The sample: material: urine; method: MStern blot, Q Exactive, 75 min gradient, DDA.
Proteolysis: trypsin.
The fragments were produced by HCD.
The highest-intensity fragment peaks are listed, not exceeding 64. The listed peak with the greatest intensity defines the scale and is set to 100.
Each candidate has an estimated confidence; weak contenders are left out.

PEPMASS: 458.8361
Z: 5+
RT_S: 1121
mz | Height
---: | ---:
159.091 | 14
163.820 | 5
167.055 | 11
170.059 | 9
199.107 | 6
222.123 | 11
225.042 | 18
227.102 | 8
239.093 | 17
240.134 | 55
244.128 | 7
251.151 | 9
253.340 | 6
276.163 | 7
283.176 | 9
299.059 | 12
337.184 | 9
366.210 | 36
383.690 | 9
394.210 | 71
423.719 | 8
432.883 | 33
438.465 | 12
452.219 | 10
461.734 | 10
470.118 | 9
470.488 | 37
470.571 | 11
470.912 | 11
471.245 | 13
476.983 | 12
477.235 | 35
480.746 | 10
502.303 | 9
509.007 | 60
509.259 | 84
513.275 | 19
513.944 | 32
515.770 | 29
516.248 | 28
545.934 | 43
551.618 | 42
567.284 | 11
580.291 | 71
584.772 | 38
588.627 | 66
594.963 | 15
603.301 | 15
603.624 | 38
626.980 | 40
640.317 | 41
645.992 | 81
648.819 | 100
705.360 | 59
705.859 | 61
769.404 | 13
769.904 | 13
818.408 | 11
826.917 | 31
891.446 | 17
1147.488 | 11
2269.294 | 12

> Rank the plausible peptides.
EKPGPEDKLHEQC[Carbamidomethyl]RPWRK, 99%

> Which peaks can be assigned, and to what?
159.091 → immonium W
199.107 → internal-PE-CO
227.102 → internal-PE
240.134 → b2-H2O
244.128 → internal-DK
251.151 → internal-LH
283.176 → internal-KPG
337.184 → b3-H2O
394.210 → b4-H2O
432.883 → y9 3+
470.571 → y10 3+
513.275 → y11 3+
515.770 → y7 2+
551.618 → y12 3+
580.291 → y8 2+
626.980 → y14 3+
640.317 → y9-NH3 2+
645.992 → y15 3+
648.819 → y9 2+
705.360 → y10 2+
705.859 → y10 2+ iso1
769.404 → y11 2+
769.904 → y11 2+ iso1
818.408 → y12-NH3 2+
826.917 → y12 2+
891.446 → y13 2+

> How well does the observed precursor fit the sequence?
The m/z calculates to 458.8360, so the error is +0.2 ppm.

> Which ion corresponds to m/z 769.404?
The peak at m/z 769.404 comes from y11 2+, that is, the last 11 residues (KLHEQCRPWRK), charge 2+.

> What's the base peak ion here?
m/z: 648.819 | Ion: y9 2+ | Description: the last 9 residues (HEQCRPWRK), charge 2+